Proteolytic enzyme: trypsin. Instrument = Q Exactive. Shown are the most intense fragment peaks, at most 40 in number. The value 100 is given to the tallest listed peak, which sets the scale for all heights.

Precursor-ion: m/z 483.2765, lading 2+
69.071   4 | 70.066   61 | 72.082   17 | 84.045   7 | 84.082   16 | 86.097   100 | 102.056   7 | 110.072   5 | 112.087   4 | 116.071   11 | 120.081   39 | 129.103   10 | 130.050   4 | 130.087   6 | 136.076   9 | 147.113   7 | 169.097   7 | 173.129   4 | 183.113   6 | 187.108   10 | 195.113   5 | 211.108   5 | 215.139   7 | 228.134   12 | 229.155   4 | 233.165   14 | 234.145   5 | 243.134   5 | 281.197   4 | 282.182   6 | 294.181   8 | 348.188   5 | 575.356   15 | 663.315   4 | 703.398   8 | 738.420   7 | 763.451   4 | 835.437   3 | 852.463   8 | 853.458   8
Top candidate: LFMLINSK [favoured, 70%]
Labelled peaks: 147.113: y1 | 234.145: y2 | 348.188: y3 | 852.463: y7 | 129.103: y1-H2O | 130.087: y1-NH3 | 835.437: y7-NH3 | 233.165: a2 | 84.082: immonium K-NH3 | 86.097: immonium L/I | 120.081: immonium F